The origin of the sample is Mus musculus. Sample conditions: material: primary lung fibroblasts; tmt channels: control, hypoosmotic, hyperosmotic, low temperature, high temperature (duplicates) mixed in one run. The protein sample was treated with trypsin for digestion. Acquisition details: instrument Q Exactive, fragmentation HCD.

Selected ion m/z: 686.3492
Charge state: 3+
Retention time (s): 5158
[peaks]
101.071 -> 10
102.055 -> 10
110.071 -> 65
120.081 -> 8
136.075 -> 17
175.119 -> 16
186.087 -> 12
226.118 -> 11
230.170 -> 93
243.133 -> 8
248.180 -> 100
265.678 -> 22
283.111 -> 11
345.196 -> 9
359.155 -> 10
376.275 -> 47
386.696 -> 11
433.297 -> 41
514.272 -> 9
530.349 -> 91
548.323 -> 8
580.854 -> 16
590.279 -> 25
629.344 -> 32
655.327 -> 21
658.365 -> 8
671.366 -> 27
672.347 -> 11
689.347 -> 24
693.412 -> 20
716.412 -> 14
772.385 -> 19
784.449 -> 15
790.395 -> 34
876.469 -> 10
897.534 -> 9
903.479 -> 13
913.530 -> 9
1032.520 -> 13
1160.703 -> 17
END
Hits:
1) [TMT6plex]-C[Carbamidomethyl]AEVTLEGQM[Oxidation]YPGK[TMT6plex] (0.99)
Modifications: a TMT 6/10/11-plex tag on the N-terminus, carbamidomethylation on C1, oxidation on M10 and a TMT 6/10/11-plex tag on K14 | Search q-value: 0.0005 | Protein match: LRP chaperone MESD (Mesd, Q9ERE7) | Neutral mass: 2056.026 Da | Residues the ladder does not order: C1-E3, G8-M10
Identified fragments: 101.071 -> immonium Q, 102.055 -> immonium E, 136.075 -> immonium Y, 230.170 -> intact tag, 265.678 -> y(3)^2+, 376.275 -> y(1), 433.297 -> y(2), 530.349 -> y(3), 590.279 -> b(3), 689.347 -> b(4), 693.412 -> y(4), 772.385 -> b(5)-H2O, 790.395 -> b(5), 903.479 -> b(6), 1032.520 -> b(7)